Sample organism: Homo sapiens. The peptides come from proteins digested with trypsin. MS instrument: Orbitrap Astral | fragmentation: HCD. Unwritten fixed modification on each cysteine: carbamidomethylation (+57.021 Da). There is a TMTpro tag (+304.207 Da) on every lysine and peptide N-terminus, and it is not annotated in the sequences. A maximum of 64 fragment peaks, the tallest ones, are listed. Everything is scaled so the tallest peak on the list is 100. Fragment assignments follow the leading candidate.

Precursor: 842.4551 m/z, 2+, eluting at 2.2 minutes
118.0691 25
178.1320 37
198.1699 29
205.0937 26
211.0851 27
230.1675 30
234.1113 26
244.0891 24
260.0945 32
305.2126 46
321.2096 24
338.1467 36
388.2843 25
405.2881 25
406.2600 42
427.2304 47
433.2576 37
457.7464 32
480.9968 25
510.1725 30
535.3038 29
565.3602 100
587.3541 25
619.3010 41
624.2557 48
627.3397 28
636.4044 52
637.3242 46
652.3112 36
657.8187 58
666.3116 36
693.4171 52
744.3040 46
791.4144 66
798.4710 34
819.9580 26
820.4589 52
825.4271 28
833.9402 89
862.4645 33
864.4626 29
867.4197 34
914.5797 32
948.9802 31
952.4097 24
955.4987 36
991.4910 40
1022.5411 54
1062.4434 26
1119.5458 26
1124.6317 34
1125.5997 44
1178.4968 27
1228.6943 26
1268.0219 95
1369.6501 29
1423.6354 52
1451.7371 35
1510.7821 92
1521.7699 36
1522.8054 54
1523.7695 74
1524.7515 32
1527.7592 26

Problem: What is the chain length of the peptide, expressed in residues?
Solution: Its length is 10 residues.

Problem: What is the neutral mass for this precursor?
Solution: The calculation (m/z − 1.00728) × 2 returns 1682.896 Da.

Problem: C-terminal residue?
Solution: Lysine, K.

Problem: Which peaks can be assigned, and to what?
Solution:
565.3602 → y2 +NK
636.4044 → y3 +A
693.4171 → y4 +G
1022.5411 → y7 +EAE
791.4144 → b4
862.4645 → b5 +A
991.4910 → b6 +E
1119.5458 → b8 +GA
406.2600 → a1
535.3038 → a2
833.9402 → precursor-NH3++
305.2126 → whole tag

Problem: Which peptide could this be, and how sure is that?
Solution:
- EEVEAEGANK | 0.98

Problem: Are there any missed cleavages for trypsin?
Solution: Zero missed sites.

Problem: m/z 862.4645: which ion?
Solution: The peak at m/z 862.4645 is the ion b5, which here means the first 5 residues (EEVEA), charge 1+.

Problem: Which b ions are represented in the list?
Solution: b4, b5, b6 and b8.